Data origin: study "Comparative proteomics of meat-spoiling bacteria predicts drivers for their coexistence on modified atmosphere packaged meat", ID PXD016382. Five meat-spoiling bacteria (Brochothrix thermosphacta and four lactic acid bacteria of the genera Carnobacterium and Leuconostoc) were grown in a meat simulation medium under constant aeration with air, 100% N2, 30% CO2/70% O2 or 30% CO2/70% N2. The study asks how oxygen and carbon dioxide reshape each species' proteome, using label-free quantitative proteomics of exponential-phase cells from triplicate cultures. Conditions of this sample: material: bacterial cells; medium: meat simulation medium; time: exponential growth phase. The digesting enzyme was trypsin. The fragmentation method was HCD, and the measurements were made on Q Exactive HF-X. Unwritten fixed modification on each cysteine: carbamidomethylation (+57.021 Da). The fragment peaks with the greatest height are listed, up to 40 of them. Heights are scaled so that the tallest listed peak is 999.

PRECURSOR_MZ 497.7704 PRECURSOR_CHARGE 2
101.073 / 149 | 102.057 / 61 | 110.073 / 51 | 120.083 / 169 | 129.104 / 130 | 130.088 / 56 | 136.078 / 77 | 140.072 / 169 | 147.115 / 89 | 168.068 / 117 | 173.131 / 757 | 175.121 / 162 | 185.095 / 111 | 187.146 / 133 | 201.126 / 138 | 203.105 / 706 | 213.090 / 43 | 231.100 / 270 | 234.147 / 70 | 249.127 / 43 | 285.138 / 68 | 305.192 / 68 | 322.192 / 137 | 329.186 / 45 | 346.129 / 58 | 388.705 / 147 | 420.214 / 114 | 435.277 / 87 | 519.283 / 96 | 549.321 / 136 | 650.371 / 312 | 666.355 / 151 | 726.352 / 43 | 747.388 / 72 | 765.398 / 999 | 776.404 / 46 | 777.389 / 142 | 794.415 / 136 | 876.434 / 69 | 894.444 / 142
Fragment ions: 101.073: imm Q | 120.083: imm F | 129.104: y1-H2O | 130.088: y1-NH3 | 147.115: y1 | 173.131: a2 | 201.126: b2 | 234.147: y2 | 329.186: b3 | 388.705: y7-H2O^2 | 420.214: y4 | 519.283: y5 | 666.355: y6 | 776.404: y7-H2O | 777.389: y7-NH3 | 794.415: y7
Likeliest peptide: SIQFVDASK
Estimated probability: 0.99
Modified residues: none | Theoretical neutral mass: 993.5131 Da | Intensity explained: 37% | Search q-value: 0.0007
Likely interfering peptide: TEDTNLFR/2 at m/z 498.25, with 175.121: y1 | 231.100: b2 | 322.192: y2 | 346.129: b3 | 435.277: y3 | 549.321: y4 | 650.371: y5 | 765.398: y6 | 894.444: y7